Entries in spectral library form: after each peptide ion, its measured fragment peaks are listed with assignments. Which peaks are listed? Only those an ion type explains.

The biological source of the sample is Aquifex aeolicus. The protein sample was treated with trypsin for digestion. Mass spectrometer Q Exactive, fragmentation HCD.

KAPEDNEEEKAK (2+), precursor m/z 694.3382
200.139;14 "b2", 218.150;10 "y2", 346.246;5 "y3", 585.772;8 "b10++", 586.260;5 "y10-NH3++"
594.773;100 "y10++", 630.292;20 "y11++", 685.825;9 "precursor-NH3++", 962.444;9 "y8", 1042.435;13 "b9"
1188.540;47 "y10", 1259.575;12 "y11"
ID confidence: high

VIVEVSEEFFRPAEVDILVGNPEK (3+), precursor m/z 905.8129
185.165;100 "a2", 201.123;12 "internal VE-CO", 213.159;86 "b2", 227.102;6 "internal PE", 229.118;33 "internal VE"
298.139;3 "internal PAE", 312.228;22 "b3", 328.186;14 "internal VEV", 342.202;10 "internal IVE", 373.207;43 "y3"
397.207;3 "internal PAEV", 413.276;6 "a4", 441.270;32 "b4", 470.222;3 "y4-NH3", 487.250;7 "y4"
512.232;4 "internal PAEVD", 512.344;3 "a5", 527.247;5 "y5-NH3", 540.338;5 "b5", 544.272;31 "y5"
643.340;16 "y6", 738.405;3 "b7-H2O", 768.927;9 "y14++", 842.456;9 "y15++", 869.510;13 "y8"
915.989;13 "y16++", 980.512;16 "b17++", 984.534;8 "y9", 1045.033;16 "y18++", 1080.038;3 "y19-NH3++"
1083.603;5 "y10", 1088.548;71 "y19++", 1138.082;46 "y20++", 1193.595;8 "y21-H2O++", 1202.608;45 "y21++"
1243.136;3 "y22-H2O++", 1252.146;84 "y22++", 1335.688;5 "b11", 1380.736;13 "y13", 1632.818;8 "b14"
ID confidence: high

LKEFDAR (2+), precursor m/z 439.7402
175.119;20 "y1", 242.187;12 "b2", 246.157;42 "y2", 383.199;26 "y6++", 508.255;17 "y4"
619.283;9 "y5-H2O", 637.295;100 "y5", 765.399;13 "y6"
ID confidence: high

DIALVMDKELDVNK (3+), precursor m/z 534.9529
157.133;16 "internal IA-CO", 185.128;18 "internal IA", 201.123;100 "a2", 229.117;18 "b2", 244.129;4 "y2-NH3"
261.155;8 "y2", 284.195;8 "internal ALV", 300.156;10 "b3", 360.223;9 "y3", 475.249;4 "y4"
480.752;5 "y8++", 546.272;12 "y9++", 588.333;3 "y5", 595.809;13 "y10++", 652.351;6 "y11++"
652.848;6 "y11++ isotope", 687.868;25 "y12++", 700.354;4 "y6-NH3", 717.379;6 "y6", 845.468;5 "y7"
960.496;11 "y8", 1015.513;3 "b9", 1091.534;13 "y9", 1190.597;4 "y10"
ID confidence: high